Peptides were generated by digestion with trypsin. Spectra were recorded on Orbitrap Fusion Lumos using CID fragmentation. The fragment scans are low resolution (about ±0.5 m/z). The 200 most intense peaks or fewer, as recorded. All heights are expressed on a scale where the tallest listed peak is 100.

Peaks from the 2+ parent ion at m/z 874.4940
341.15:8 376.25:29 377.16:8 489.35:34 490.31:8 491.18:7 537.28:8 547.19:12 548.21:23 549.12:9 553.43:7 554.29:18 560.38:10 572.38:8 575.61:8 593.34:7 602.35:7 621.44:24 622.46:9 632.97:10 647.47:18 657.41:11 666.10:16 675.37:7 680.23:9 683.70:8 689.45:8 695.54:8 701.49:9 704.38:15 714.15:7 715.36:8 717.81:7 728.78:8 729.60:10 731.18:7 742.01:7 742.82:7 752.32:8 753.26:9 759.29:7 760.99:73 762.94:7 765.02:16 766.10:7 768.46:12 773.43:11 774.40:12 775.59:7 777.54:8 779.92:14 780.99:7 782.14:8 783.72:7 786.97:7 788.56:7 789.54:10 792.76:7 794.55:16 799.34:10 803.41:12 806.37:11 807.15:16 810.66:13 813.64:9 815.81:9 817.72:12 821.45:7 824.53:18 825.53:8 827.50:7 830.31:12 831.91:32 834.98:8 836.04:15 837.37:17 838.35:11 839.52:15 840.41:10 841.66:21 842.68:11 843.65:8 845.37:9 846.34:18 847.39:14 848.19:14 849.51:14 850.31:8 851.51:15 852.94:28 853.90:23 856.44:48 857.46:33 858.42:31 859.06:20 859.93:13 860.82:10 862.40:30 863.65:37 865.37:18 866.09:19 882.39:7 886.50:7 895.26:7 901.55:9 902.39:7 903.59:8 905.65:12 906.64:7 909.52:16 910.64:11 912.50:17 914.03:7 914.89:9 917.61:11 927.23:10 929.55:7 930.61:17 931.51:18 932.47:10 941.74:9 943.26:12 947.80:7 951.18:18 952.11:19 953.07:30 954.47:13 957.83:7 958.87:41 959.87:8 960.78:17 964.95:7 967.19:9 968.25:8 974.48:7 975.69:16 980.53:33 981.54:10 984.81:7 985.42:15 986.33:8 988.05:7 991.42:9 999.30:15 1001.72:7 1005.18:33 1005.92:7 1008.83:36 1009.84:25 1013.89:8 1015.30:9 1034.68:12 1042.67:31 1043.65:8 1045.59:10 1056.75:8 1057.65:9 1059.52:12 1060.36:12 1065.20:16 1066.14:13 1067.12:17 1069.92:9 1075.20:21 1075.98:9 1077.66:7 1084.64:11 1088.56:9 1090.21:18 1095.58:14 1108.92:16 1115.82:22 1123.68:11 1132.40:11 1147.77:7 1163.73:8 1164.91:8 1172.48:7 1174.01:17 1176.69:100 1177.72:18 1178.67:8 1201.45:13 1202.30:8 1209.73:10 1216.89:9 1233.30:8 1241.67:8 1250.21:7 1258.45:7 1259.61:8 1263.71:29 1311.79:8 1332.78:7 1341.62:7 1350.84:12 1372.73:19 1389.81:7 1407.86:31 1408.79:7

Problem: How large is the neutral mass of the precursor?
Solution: 1746.973 Da. Working: subtract the proton mass 1.00728 from the m/z, then multiply by 2.

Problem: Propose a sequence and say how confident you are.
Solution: NIIGSSPVADFSAIK[+229.1629] - confident, 99%

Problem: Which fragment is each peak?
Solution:
341.15 b3
376.25 y1
377.16 y1 isotope
489.35 y2
490.31 y2 isotope
554.29 b6-H2O
560.38 y3
572.38 b6
647.47 y4
760.99 y13 2+
768.46 b8
794.55 y5
821.45 b9-H2O
839.52 b9
840.41 b9 isotope
909.52 y6
910.64 y6 isotope
954.47 b10
980.53 y7
981.54 y7 isotope
1176.69 y9
1177.72 y9 isotope
1241.67 b13-H2O
1259.61 b13
1263.71 y10
1332.78 y11-H2O
1372.73 b14
1389.81 y12-H2O
1407.86 y12
1408.79 y12 isotope

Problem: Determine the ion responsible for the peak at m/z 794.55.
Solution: m/z 794.55 is due to y5, that is, the last 5 residues (FSAIK), charge 1+.

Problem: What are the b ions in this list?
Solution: b3, b6, b8, b9, b10, b13 and b14.